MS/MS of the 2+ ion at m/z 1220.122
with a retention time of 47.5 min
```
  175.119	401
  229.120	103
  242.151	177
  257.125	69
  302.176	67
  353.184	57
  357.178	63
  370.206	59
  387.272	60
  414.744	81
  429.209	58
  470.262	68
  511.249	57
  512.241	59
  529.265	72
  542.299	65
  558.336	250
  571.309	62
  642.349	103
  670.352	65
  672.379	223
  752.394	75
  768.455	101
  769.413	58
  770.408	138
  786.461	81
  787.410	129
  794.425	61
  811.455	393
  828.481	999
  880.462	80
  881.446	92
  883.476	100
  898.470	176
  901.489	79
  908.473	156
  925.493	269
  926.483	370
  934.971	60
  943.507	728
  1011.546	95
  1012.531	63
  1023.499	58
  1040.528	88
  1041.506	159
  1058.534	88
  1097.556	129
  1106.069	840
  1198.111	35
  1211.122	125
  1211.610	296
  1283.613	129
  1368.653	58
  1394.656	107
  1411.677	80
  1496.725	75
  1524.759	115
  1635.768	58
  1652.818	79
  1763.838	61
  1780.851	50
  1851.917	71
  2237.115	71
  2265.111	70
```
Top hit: IDLQTAQQLQNQDDNRGNIVR (confidence 98%)
Molecular formula: C99H167N35O37
Monoisotopic mass: 2438.2262 Da
Intensity explained: 78%
Bonds covered: 13 of 20
Observed mass: 2438.229 Da
Residues the ladder does not order: I1-D2, L3-Q4, Q10-Q12, N15-R16, G17-N18, I19-V20
Peak annotations:
175.119  y1
229.120  b2
242.151  internal-LQ
257.125  internal-QQ
357.178  internal-DLQ
370.206  internal-QQL
387.272  y3
429.209  internal-QTAQ
470.262  b4
558.336  y5
571.309  b5
642.349  b6
752.394  b7-18
770.408  b7
811.455  y7-17
828.481  y7
880.462  b8-18
881.446  b8-17
898.470  b8
925.493  y8-18
926.483  y8-17
934.971  y16^2
943.507  y8
1011.546  b9
1040.528  y9-18
1041.506  y9-17
1058.534  y9
1097.556  y19-17^2
1106.069  y19^2
1211.122  p-18^2
1211.610  p-17^2
1283.613  y11-17
1411.677  y12-17
1496.725  b13
1524.759  y13-17
1652.818  y14-17
1851.917  y16-17
2265.111  b20

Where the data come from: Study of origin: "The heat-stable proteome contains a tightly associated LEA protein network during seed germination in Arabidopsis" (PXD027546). The biological material was derived from Arabidopsis thaliana. Conditions of this sample: strain: Col-0; genotype: wild type; extract: heat-stable protein fraction. Peptides were generated by digestion with trypsin. Peptides were fragmented with HCD and the spectra were recorded on Q Exactive HF.